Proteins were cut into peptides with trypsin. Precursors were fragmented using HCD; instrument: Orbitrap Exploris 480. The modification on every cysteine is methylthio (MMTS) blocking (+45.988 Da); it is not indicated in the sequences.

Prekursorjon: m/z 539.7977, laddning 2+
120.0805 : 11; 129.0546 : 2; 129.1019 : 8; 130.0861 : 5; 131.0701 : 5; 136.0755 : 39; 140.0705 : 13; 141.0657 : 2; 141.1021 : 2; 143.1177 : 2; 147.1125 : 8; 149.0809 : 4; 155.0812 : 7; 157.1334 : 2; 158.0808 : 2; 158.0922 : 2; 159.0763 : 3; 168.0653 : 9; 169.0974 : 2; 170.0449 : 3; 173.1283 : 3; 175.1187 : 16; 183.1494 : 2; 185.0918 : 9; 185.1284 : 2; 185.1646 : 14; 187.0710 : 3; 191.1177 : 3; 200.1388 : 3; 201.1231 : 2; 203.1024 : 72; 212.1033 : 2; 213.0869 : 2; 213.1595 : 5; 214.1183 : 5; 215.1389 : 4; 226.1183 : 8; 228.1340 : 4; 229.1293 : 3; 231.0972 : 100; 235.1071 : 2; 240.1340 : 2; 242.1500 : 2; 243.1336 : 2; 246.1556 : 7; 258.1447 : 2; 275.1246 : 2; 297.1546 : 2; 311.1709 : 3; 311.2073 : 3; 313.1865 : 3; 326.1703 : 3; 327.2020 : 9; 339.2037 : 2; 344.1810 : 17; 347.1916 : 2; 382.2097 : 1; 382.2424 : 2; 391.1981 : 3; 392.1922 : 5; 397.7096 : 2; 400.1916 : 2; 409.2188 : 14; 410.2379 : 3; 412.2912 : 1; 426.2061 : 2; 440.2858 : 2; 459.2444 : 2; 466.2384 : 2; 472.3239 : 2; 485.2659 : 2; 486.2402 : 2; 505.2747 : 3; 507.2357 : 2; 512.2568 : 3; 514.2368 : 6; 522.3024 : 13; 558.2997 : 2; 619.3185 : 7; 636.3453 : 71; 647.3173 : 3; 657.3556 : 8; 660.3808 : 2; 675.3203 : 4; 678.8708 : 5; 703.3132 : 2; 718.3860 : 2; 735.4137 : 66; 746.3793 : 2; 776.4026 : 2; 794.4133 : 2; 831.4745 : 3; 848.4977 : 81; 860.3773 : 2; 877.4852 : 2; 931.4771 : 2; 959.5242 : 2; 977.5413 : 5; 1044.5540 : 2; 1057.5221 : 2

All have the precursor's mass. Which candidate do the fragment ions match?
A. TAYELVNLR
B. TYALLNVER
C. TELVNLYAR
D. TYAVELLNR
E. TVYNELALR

C; TELVNLYAR.

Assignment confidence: very high, 99%
Identified fragments:
ion	m/z
b2	231.10
y7	848.50
a2	203.10
y5	636.35
y6	735.41
imm Y	136.08
b3	344.18
y1	175.12
y3	409.22
int(LV-CO)	185.16
y4	522.30
int(LVN)	327.20
y5-NH3	619.32
y2	246.16
y3-NH3	392.19
y8	977.54
int(LV)	213.16
int(VN)	214.12
int(NL)	228.13
int(EL-CO)	215.14
y2-NH3	229.13
int(NL-CO)	200.14
b3-H2O	326.17
y4-NH3	505.27
int(NLY)	391.20
y7-NH3	831.47
int(LVNL)	440.29
y1-NH3	158.09
int(EL)	243.13
y8-H2O	959.52
y6-NH3	718.39
b2-H2O	213.09
int(YA)	235.11